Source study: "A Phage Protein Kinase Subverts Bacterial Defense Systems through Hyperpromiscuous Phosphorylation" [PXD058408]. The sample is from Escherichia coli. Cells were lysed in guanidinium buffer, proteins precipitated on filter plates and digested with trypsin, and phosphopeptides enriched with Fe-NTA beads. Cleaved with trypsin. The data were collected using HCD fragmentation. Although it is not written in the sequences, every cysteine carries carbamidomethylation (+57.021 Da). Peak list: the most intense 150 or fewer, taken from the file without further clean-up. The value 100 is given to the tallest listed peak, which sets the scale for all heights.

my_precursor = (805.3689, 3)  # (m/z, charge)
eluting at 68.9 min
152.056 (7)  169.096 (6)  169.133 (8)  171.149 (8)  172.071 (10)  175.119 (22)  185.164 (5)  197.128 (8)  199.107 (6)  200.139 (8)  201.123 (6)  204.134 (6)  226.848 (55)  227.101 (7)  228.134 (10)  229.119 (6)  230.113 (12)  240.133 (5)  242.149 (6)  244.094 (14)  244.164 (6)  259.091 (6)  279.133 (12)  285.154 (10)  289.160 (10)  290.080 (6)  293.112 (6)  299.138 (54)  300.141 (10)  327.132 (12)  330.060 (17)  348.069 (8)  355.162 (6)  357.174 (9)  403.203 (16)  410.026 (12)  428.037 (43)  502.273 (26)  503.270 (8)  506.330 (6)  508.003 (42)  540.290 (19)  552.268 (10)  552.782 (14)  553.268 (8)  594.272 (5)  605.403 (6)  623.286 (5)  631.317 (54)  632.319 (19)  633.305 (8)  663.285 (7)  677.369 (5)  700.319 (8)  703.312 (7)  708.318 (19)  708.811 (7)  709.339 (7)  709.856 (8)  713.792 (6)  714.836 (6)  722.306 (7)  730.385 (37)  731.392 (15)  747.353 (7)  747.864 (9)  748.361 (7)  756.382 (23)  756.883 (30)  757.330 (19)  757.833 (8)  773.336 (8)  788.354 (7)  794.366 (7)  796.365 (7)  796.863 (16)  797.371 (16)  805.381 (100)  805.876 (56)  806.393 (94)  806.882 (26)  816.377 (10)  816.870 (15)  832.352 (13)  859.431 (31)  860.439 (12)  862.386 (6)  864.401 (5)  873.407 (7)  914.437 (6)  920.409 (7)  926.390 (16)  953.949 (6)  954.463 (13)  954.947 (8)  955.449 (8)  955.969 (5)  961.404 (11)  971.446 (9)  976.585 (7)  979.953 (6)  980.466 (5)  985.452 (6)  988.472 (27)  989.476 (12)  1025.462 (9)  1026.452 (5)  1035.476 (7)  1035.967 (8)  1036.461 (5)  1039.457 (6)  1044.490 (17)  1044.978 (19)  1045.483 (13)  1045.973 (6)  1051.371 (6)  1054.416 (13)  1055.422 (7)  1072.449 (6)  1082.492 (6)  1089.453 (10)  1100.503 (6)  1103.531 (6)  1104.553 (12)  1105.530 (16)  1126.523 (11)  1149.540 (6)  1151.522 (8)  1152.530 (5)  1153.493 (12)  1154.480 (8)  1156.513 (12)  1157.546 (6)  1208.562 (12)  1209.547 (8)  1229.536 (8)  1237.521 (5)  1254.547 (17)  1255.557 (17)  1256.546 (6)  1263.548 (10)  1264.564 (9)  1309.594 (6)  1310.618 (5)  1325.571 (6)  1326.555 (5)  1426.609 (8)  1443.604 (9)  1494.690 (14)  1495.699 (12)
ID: YYEDVLHGQTGYEEVEVNNR (high, 99%)
Mods: none | Chemical formula: C105H152N28O38 | Error: +1.1 ppm | Intensity explained: 26% | Bonds covered: 15 of 19 | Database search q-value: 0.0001 | Taxon: Escherichia coli | Neutral mass: 2413.085 Da
Peak identities: y1 175.119 | y2 289.160 | a2 299.138 | a2 13C 300.141 | b2 327.132 | y3 403.203 | y4 502.273 | b11-H2O(2+) 623.286 | y5 631.317 | y5 13C 632.319 | y6 730.385 | y6 13C 731.392 | y14(2+) 816.377 | y7 859.431 | y7 13C 860.439 | y15-NH3(2+) 864.401 | b7 920.409 | y8-NH3 971.446 | y17(2+) 979.953 | y8 988.472 | y8 13C 989.476 | y18-H2O(2+) 1035.476 | y18(2+) 1044.490 | y9 1151.522 | y9 13C 1152.530 | y10 1208.562 | b11 1263.548 | y11 1309.594 | b12 1426.609 | y13 1494.690 | y13 13C 1495.699